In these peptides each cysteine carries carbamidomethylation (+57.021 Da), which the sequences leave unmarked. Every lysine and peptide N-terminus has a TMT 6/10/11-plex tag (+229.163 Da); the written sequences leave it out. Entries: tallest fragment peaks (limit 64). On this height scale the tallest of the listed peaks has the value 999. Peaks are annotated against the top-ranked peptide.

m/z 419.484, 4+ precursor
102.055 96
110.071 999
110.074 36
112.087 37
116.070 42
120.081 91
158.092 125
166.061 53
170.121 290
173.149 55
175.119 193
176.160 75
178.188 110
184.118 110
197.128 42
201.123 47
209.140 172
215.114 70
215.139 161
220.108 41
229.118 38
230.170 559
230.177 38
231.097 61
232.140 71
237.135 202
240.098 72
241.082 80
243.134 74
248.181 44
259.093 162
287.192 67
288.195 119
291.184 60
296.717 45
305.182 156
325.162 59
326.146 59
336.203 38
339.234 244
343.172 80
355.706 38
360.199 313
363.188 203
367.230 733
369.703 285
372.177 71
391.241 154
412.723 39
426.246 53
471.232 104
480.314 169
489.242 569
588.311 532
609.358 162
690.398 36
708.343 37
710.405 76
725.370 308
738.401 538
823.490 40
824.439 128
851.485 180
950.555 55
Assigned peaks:
175.119 → y1 +R
232.140 → y2 +G
360.199 → y3 +Q
489.242 → y4 +E
588.311 → y5 +V
725.370 → y6 +H
363.188 → y6^2
824.439 → y7 +V
412.723 → y7^2
367.230 → b1 +H
184.118 → b1^2
480.314 → b2 +L
609.358 → b3 +E
305.182 → b3^2
738.401 → b4 +E
369.703 → b4^2
851.485 → b5 +I
426.246 → b5^2
950.555 → b6 +V
158.092 → y1-NH3
215.114 → y2-NH3
343.172 → y3-NH3
471.232 → y4-H2O
708.343 → y6-NH3
339.234 → a1
710.405 → a4
823.490 → a5
201.123 → internal VE-CO
209.140 → internal VH-CO
215.139 → internal LE-CO
229.118 → internal VE
231.097 → internal EE-CO
237.135 → internal VH
241.082 → internal EE-H2O
243.134 → internal LE
259.093 → internal EE
336.203 → internal VHV
372.177 → internal LEE
102.055 → imm. E
110.071 → imm. H
112.087 → imm. R-NH3
230.170 → intact tag
Sequences that fit:
* HLEEIVHVEQGR [0.99]
Formula: C70[13C]4H120N21[15N]O22; Theoretical neutral mass: 1673.9052 Da; Share of listed intensity explained: 84%; Source protein: AMP deaminase 2 (AMPD2, Q01433); Protein positions: 387-398; Precursor neutral mass: 1673.907 Da

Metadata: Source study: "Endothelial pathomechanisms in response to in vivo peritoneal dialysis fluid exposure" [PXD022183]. The sample is from Homo sapiens. The study examines how exposure to conventional glucose-based peritoneal dialysis fluid changes the proteome of peritoneal vascular endothelium. Omental arterioles were micro-dissected from biopsies of children on peritoneal dialysis and of age-matched controls with normal renal function, then compared by TMT multiplexed proteomics; a parallel in vitro endothelial cell model tested dialysis fluid with and without alanyl-glutamine. Digested with trypsin. Tandem mass spectra were obtained on Q Exactive by means of HCD fragmentation.